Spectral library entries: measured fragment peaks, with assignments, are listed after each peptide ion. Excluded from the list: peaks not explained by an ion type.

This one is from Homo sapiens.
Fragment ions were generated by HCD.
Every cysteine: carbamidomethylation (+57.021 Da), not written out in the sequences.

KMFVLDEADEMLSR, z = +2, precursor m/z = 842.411
BEGIN PEAKS
120.081, 10 = immonium F
175.120, 17 = y1
201.124, 4 = int(LS)
219.150, 4 = int(FV-CO)
229.119, 9 = int(LD)
247.144, 4 = int(FV)
251.123, 4 = int(MF-CO)
260.143, 12 = b2
262.152, 4 = y2
279.117, 14 = int(MF)
378.185, 10 = int(MFV)
389.201, 9 = b3-H2O
390.186, 4 = b3-NH3
407.213, 13 = b3
478.287, 11 = a4
506.282, 31 = b4
591.372, 4 = a5
617.310, 4 = y5-H2O
619.364, 24 = b5
635.320, 34 = y5
734.395, 13 = b6
750.350, 15 = y6
821.389, 27 = y7
833.409, 9 = parent-H2O++
833.903, 15 = parent-NH3++
863.445, 4 = b7
950.431, 40 = y8
1065.456, 85 = y9
1178.541, 100 = b10
1277.608, 42 = y11
1424.678, 68 = y12
1555.736, 23 = y13
END PEAKS
Chance of being right: 0.99

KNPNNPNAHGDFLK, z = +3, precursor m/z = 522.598
BEGIN PEAKS
110.071, 13 = immonium H
120.081, 15 = immonium F
129.102, 100 = y1-H2O
130.086, 17 = y1-NH3
147.113, 31 = y1
226.118, 25 = b2-NH3
326.146, 21 = int(NPN)
358.689, 6 = y6++
499.757, 7 = y9++
516.926, 14 = parent-NH3+++
551.261, 6 = b5-NH3
568.283, 14 = b5
579.315, 24 = y5
580.264, 7 = b11++
580.768, 7 = b11++ 13C
653.804, 20 = b12++
662.329, 37 = y12++
716.371, 23 = y6
787.411, 13 = y7
998.500, 28 = y9
1112.548, 7 = y10
END PEAKS
Chance of being right: 0.99